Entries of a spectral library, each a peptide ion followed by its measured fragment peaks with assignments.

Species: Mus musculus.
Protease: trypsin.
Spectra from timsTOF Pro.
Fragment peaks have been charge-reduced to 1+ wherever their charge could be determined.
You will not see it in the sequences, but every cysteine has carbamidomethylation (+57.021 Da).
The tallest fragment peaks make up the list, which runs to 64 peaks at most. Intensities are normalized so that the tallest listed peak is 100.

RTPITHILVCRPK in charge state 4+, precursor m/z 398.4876
214.167,12
217.080,8
240.135,7
258.157,7 "b2"
270.119,10
283.117,11
291.144,9
300.112,7
311.180,10
317.138,8 "CR internal"
345.200,22
346.220,19
353.700,28 "b6(2+)"
353.823,10
367.161,15
377.710,13
383.164,12
396.242,11
400.267,13 "y3"
413.673,18
434.170,15
435.249,17
440.298,21
451.259,11 "b4-17"
466.234,10
483.744,12
489.202,17
498.319,11
507.300,28
510.284,18
525.312,17
529.232,13
543.271,14 "y4-17"
550.344,12
551.326,34 "b5-18"
560.296,57 "y4"
569.283,15
569.341,59 "b5"
620.365,6
623.286,7
643.330,18
643.370,6
644.349,11
652.422,10
659.366,100 "y5"
678.410,7
688.383,6 "b6-18"
706.404,30 "b6"
723.312,6
737.391,6
739.402,7
747.412,7
751.442,6
755.427,19 "y6-17"
772.450,96 "y6"
868.507,24 "y7-17"
885.525,33 "y7"
885.597,11
887.544,7
889.425,4
1029.487,6
1194.499,47
1320.766,25
1366.707,22
Confidence: secure, 99%

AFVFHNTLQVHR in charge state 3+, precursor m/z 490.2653
242.152,7
252.108,6 "HN internal"
285.134,8 "FH internal"
286.062,6
312.176,7 "y2"
323.159,7
351.213,5
370.200,7
384.201,11 "VFH internal"
385.204,11
399.176,5 "FHN internal"
400.195,5 "b7-18(2+)"
411.244,31 "y3"
441.213,9
458.236,31
463.749,6
484.288,7
495.259,6
500.224,12 "FHNT internal"
501.293,7
503.723,7
539.303,46 "y4"
546.267,11
549.288,8
576.305,29 "y9(2+)"
580.289,10
588.320,6
594.302,7
602.290,8
606.053,6
606.836,6
631.627,6
652.390,33 "y5"
654.356,14
675.379,7
676.328,7
684.371,9
690.959,6
703.387,6
746.360,7
753.435,29 "y6"
775.393,5
799.391,5 "b7-18"
816.465,5
817.393,8 "b7"
817.480,7
832.440,9
850.453,5 "y7-17"
860.444,6
867.478,59 "y7"
957.535,6
963.563,11
1004.536,100 "y8"
1016.501,6
1124.602,10
1152.603,15
1232.642,15
1237.684,11
1250.671,46 "y10"
1331.722,11
1353.717,5
1397.742,21 "y11"
2101.065,5
3073.655,7
Confidence: secure, 99%

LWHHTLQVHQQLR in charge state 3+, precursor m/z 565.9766
239.134,5
249.098,4
258.099,4
300.167,7 "b2"
324.144,5 "WH internal"
358.149,4
394.159,6
398.216,5
416.260,6 "y3"
420.897,8
437.227,24 "b3"
442.222,4
447.251,4
473.201,6
477.242,9
489.200,4
518.777,7
525.282,8
533.293,5
544.319,36 "y4"
551.327,5
561.818,7 "y9(2+)"
567.753,6
576.808,7 "b9(2+)"
583.301,7
599.784,6
617.314,9
624.308,19
629.313,5
640.831,5 "b10(2+)"
649.832,6
681.379,49 "y5"
688.387,4
689.362,4
704.392,5
710.369,5
718.382,5
723.378,7
756.389,4
780.446,20 "y6"
788.415,7 "b6"
792.423,8
810.443,6
895.431,27
908.500,10 "y7"
910.509,4
916.484,9 "b7"
1015.552,6 "b8"
1021.597,28 "y8"
1066.495,7
1112.549,6
1122.645,6 "y9"
1241.686,17 "y10-18"
1259.695,58 "y10"
1379.744,7 "y11-17"
1396.754,100 "y11"
1399.664,6
1408.724,6 "b11"
1417.721,6
1436.725,13
1565.812,17 "y12-17"
1582.823,36 "y12"
1678.880,19
1695.919,82 "p"
Confidence: secure, 99%